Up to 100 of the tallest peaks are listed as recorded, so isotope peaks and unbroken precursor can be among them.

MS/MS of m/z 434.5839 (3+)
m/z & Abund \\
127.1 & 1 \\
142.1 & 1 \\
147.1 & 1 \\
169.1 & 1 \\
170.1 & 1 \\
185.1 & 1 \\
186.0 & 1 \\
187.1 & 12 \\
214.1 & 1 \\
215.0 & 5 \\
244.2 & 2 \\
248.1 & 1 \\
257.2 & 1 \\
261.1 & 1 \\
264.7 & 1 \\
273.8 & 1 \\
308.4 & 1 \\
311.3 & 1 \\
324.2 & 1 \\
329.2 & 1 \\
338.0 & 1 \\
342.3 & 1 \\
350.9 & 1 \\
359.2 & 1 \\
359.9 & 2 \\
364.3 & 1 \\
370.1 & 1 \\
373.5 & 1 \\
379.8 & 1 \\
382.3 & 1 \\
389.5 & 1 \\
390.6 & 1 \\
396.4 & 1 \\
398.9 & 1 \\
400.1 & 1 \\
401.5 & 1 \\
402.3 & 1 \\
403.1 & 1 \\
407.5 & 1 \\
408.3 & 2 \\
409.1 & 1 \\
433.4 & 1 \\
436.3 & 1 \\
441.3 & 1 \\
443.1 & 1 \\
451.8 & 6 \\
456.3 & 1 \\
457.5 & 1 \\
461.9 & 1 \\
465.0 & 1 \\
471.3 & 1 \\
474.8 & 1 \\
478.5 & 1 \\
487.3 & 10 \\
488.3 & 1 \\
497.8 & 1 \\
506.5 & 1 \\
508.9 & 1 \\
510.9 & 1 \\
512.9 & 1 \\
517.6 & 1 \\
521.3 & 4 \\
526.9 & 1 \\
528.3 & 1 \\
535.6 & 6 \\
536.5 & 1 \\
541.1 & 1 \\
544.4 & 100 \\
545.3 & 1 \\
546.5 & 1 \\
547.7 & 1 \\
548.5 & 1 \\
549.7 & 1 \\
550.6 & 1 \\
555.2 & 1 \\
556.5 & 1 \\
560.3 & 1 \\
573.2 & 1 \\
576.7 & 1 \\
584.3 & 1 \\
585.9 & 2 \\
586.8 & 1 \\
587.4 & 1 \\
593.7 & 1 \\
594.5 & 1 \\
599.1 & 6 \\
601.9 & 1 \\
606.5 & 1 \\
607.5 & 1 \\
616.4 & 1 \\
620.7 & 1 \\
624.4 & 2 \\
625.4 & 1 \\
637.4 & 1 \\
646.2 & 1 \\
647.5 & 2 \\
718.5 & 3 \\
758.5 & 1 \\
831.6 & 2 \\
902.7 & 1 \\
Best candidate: TLEVTLRDINK 0.95
PTMs: none
Intensity explained: 59%
Fragment ions: 544.4 (y9(2+) or b5); 187.1 (a2); 535.6 (y9-H2O(2+)); 215.0 (b2); 521.3 (b9(2+))

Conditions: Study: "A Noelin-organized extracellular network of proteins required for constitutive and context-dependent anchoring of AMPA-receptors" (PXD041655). The study covers Mus musculus and Rattus norvegicus. The sample: method: Orbitrap Elite, nanoLC-MS/MS, CID top-10, positive; genotype: wild type; treatment: affinity purification with anti-GluA1-4 antibody mix. Proteolysis: trypsin. The method of fragmentation was CID. The fragment scans are low resolution (about ±0.5 m/z).